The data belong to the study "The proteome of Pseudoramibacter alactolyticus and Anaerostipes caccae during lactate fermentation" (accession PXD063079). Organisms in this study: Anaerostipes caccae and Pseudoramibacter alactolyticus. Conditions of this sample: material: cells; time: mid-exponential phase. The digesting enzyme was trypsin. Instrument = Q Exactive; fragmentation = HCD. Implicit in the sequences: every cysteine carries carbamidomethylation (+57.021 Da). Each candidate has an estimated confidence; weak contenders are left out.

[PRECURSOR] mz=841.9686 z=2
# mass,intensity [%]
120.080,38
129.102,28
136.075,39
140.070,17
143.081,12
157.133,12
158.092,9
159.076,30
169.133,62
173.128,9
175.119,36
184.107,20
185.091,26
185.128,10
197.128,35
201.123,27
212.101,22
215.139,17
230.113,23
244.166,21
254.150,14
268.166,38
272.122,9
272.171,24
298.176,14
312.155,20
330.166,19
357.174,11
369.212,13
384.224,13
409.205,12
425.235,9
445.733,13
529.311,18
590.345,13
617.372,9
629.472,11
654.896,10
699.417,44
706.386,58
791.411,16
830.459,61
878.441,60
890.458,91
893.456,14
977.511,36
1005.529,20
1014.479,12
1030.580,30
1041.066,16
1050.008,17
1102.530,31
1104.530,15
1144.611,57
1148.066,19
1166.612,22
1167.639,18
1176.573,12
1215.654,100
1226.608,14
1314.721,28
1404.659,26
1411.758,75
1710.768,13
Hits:
1. TGIPVANSLMGLGSIPR (99%)
Modified residues: none; Formula: C73H127N21O22S; Intensity explained: 40%; Protein match: Acetolactate synthase (ilvB, E6MG96); Position in protein: 233-249; Measured neutral mass: 1681.923 Da; Order taken from the database: T1-G2, S8-L9, G11-L12, G13-I15
Annotation: 175.119 y1+, 272.171 y2+, 529.311 y5+, 699.417 y7+, 830.459 y8+, 1030.580 y10+, 1144.611 y11+, 1215.654 y12+, 1314.721 y13+, 706.386 y14++, 159.076 b2+, 369.212 b4+, 1411.758 b15+, 158.092 y1-NH3+, 254.150 b3-H2O+, 244.166 a3+, 268.166 internal-GIP, 298.176 internal-SIP